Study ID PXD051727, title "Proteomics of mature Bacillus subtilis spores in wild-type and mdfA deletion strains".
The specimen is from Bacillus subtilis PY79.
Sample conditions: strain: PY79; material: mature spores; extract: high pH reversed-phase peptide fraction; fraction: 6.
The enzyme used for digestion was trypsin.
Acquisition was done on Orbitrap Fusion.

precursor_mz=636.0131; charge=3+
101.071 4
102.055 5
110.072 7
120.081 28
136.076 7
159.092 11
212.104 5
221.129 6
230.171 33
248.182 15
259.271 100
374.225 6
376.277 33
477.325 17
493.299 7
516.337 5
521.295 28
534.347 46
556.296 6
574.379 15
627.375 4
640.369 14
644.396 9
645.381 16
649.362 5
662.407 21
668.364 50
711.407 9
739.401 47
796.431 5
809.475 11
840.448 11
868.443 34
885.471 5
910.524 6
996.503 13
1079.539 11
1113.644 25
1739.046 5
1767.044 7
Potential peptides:
* [TMT6plex]-GSFFAEQTFQGTK[TMT6plex], 0.90
Modifications: a TMT 6/10/11-plex tag on the N-terminus and a TMT 6/10/11-plex tag on K13
Molecular formula: C82[13C]8H134N18[15N]2O25
Mass error: +7.2 ppm
Species: Bacillus subtilis
Precursor neutral mass: 1905.017 Da
Peaks accounted for: imm. Q 101.071 | imm. E 102.055 | imm. F 120.081 | cleaved tag 230.171 | b2 374.225 | y1 376.277 | y2 477.325 | a3 493.299 | y3-H2O 516.337 | b3 521.295 | y3 534.347 | a4 640.369 | y4-H2O 644.396 | y4-NH3 645.381 | y4 662.407 | b4 668.364 | a5 711.407 | b5 739.401 | y5 809.475 | a6 840.448 | b6 868.443 | y6 910.524 | b7 996.503 | b8-H2O 1079.539